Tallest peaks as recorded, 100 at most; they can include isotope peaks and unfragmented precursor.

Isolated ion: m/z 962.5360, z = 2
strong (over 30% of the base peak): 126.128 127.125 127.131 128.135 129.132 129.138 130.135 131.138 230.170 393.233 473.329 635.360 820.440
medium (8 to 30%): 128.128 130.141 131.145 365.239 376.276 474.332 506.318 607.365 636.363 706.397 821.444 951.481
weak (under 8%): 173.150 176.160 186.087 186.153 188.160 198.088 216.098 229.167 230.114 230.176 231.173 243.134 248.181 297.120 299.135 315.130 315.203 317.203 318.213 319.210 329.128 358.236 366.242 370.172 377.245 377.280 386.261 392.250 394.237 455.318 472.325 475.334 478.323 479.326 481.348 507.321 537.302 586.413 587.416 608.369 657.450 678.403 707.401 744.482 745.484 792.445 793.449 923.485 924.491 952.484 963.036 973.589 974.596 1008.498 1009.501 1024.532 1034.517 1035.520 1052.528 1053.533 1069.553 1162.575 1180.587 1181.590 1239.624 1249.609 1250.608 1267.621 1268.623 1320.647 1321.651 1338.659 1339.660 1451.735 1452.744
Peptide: (+229.16)-YLEANMTQSALPK(+229.16)
Confidence: 99%
Mods: a TMT 6/10/11-plex tag on the N-terminus and a TMT 6/10/11-plex tag on K13
Mass error: +1.7 ppm
Matched intensity: 94%
Bonds covered: 12 of 12
Annotated peaks: reporter 126.128, reporter 127.125, reporter 127.131, reporter 128.128, reporter 128.135, reporter 129.132, reporter 129.138, reporter 130.135, reporter 130.141, reporter 131.138, reporter 131.145, int. AN 186.087, int. QS-H2O 198.088, int. QS 216.098, int. TQ 230.114, tag ion 230.170, tag ion iso1 231.173, int. LE 243.134, int. EAN-H2O 297.120, int. EAN 315.130, a1 365.239, a1 iso1 366.242, y1 376.276, y1 iso1 377.280, b1 393.233, b1 iso1 394.237, y2-H2O 455.318, y2 473.329, y2 iso1 474.332, y2 iso2 475.334, a2 478.323, a2 iso1 479.326, b2 506.318, b2 iso1 507.321, y3 586.413, y3 iso1 587.416, a3 607.365, a3 iso1 608.369, b3 635.360, b3 iso1 636.363, y4 657.450, a4 678.403, b4 706.397, b4 iso1 707.401, y5 744.482, y5 iso1 745.484, a5 792.445, a5 iso1 793.449, b5 820.440, b5 iso1 821.444, a6 923.485, a6 iso1 924.491, b6 951.481, b6 iso1 952.484, y7 973.589, y7 iso1 974.596, a7 1024.532, b7-H2O 1034.517, b7-H2O iso1 1035.520, b7 1052.528, b7 iso1 1053.533, b8-H2O 1162.575, b8 1180.587, b8 iso1 1181.590, a9 1239.624, b9-H2O 1249.609, b9-H2O iso1 1250.608, b9 1267.621, b9 iso1 1268.623, b10-H2O 1320.647, b10-H2O iso1 1321.651, b10 1338.659, b11 1451.735, b11 iso1 1452.744

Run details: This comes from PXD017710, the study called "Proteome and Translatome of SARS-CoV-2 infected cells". The sample comes from Homo sapiens. The digest was prepared with trypsin. Recorded with HCD fragmentation (instrument: Q Exactive HF).